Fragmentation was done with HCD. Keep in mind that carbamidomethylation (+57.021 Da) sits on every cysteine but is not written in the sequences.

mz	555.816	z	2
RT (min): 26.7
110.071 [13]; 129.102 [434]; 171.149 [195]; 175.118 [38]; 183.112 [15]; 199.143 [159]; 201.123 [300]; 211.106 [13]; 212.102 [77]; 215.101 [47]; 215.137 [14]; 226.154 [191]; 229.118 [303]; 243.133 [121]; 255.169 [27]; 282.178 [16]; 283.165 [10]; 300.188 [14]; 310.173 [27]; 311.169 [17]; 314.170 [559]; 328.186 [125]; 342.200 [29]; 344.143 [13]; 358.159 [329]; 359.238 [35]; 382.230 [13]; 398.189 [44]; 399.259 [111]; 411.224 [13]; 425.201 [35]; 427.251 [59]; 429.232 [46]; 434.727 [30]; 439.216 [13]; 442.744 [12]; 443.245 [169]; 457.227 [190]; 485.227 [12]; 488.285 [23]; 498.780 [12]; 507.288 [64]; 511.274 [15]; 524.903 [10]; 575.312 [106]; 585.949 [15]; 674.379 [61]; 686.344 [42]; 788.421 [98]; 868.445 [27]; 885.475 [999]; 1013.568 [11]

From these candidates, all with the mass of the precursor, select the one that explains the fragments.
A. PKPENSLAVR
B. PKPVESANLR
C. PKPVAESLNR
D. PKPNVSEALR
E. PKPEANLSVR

D: PKPNVSEALR. b and y ions that find a matching peak: 7 for A, 7 for B, 7 for C, 11 for D and 7 for E.

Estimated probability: 99%
Peak annotations: y1 at 175.118, y3 at 359.238, y4 at 488.285, y5 at 575.312, y6 at 674.379, y7 at 788.421, y8 at 885.475, y8++ at 443.245, y9 at 1013.568, y9++ at 507.288, b2 at 226.154, y8-NH3 at 868.445, y8-NH3++ at 434.727, y9-NH3++ at 498.780, int. PNV at 311.169, int. EAL at 314.170